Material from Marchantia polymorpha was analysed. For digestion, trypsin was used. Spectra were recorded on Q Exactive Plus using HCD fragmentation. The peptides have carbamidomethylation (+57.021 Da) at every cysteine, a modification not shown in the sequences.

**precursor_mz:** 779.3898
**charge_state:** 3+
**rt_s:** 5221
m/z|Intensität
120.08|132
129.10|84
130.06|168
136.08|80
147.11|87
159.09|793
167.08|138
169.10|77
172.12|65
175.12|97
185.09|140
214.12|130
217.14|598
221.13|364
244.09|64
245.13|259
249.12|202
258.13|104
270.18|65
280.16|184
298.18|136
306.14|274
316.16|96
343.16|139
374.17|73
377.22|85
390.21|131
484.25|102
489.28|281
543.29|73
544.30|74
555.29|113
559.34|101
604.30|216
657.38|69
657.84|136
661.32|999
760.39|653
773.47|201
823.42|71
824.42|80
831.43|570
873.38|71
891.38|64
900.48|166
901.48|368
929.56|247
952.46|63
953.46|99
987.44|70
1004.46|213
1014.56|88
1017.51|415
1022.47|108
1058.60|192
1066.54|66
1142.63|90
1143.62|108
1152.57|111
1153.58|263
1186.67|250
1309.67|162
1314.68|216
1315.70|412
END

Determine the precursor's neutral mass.
Result 2335.148 Da; calc: (m/z − 1.00728) × 3.

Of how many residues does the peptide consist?
Peptide length = 21 residues.

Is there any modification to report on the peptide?
No, there is none to report.

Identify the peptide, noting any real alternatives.
VNEYSQTSIPSIWAVGDVTNR
ID confidence: 0.99

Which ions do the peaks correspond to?
175.12 [y1], 390.21 [y3], 489.28 [y4], 604.30 [y5], 661.32 [y6], 760.39 [y7], 831.43 [y8], 1017.51 [y9], 1314.68 [y12], 657.84 [y12++], 214.12 [b2], 343.16 [b3], 1022.47 [b9], 891.38 [b8-H2O], 1004.46 [b9-H2O], 167.08 [int. PS-H2O], 185.09 [int. PS], 244.09 [int. NE], 280.16 [int. SIP-H2O], 298.18 [int. SIP], 484.25 [int. PSIW], 555.29 [int. PSIWA], 136.08 [imm(Y)], 159.09 [imm(W)]

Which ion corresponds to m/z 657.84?
The m/z 657.84 peak is y12++, meaning the last 12 residues (PSIWAVGDVTNR), charge 2+.

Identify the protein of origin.
Glutathione reductase (Mp_1g25390, A0AAF6AU61), residues 314 to 334 (shared; other genes: 1).

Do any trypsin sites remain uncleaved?
The peptide contains none.

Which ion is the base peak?
Assignment for m/z 661.32: y6, i.e. the last 6 residues (GDVTNR), charge 1+.